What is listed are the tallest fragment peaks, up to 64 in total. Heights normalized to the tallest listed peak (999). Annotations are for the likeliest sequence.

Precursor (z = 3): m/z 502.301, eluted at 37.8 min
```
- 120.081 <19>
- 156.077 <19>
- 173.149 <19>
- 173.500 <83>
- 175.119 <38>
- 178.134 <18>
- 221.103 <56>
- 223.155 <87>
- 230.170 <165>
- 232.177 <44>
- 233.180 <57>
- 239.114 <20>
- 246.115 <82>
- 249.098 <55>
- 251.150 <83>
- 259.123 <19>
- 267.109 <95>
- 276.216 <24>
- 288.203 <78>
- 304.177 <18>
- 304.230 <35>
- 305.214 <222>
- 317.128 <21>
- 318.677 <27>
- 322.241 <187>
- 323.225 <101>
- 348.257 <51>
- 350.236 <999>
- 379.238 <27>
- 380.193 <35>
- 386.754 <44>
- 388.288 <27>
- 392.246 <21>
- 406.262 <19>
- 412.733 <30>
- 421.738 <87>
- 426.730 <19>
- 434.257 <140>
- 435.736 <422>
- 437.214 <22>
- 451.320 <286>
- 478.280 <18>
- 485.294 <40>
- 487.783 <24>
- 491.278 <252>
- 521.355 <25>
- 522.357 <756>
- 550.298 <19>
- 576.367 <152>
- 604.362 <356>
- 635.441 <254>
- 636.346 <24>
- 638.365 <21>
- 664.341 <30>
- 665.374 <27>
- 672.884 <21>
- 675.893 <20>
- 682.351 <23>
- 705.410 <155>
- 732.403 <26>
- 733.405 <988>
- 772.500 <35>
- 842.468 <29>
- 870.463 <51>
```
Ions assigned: [(223.16, "HL-CO internal"), (239.11, "EH-CO internal"), (249.10, "EH-H2O internal"), (251.15, "HL internal"), (267.11, "EH internal"), (305.21, "tag ion"), (380.19, "EHL internal"), (386.75, "y4^2"), (406.26, "a1"), (426.73, "b5-H2O^2"), (434.26, "b1"), (435.74, "b5^2"), (437.21, "VAEH internal"), (451.32, "y1"), (478.28, "y6-NH3^2"), (522.36, "y2"), (576.37, "a3"), (604.36, "b3"), (635.44, "y3"), (705.41, "a4"), (733.41, "b4"), (772.50, "y4"), (842.47, "a5"), (870.46, "b5")]
Assignment: (+304.21)-EVAEHLAK(+304.21) - 90%
Mods: a TMTpro tag on the N-terminus and a TMTpro tag on K8
Chemical formula: C55[13C]14H115N13[15N]4O19
Calculated mass: 1503.8906 Da
Intensity explained: 60%
Cleavages seen: 6 of 7
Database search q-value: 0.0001
Source protein: BTB domain and CNC homolog 1 (Bach1, A0ABK0LTU7)
Position in protein: 394-401
Precursor neutral mass: 1503.881 Da
Order not shown by the fragments: V2-A3

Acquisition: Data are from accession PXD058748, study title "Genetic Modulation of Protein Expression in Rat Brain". The sample comes from Rattus norvegicus. The sample: material: whole brain. Digested with trypsin. The peptide ions were fragmented by HCD; the mass spectrometer was Orbitrap Fusion.